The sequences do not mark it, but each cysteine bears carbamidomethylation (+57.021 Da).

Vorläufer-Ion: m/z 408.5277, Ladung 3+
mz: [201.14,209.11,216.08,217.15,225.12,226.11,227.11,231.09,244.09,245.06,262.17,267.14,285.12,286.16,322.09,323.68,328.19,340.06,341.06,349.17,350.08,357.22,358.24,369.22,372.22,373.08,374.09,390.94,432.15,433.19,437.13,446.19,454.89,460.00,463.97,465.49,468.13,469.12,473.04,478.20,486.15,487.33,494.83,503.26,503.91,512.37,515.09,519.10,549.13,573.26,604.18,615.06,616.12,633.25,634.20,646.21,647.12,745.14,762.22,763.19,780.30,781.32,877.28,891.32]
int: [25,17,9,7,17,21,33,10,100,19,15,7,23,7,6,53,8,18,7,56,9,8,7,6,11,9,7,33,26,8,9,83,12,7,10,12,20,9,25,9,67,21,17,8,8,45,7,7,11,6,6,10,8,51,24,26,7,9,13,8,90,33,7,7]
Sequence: SIDQFFHSDK
Probability correct: 99%
Modifications: none; Elemental formula: C55H78N14O18; Precursor error: -0.5 ppm; Matched intensity: 47%; Bonds covered: 7 of 9; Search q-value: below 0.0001; Protein match: Uncharacterized ATPase YjoB (yjoB, O34703); Protein positions: 200-209
Annotation: 201.14 [b2]; 244.09 [y2-H2O or y4++]; 262.17 [y2]; 349.17 [y3]; 350.08 [y3 isotope]; 390.94 [y6++]; 454.89 [y7++]; 486.15 [y4]; 487.33 [y4 isotope]; 512.37 [y8++]; 573.26 [b5-H2O]; 633.25 [y5]; 634.20 [y5 isotope]; 780.30 [y6]; 781.32 [y6 isotope]; 891.32 [y7-NH3]

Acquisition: The sample was prepared from Bacillus subtilis subsp. subtilis NCIB 3610 = ATCC 6051 = DSM 10. Conditions of this sample: strain: NCIB 3610; material: pellicle biofilm cells; time: 28 h. Proteins were subjected to digestion with trypsin. Precursors were fragmented using HCD. The fragment scans are low resolution (about ±0.5 m/z).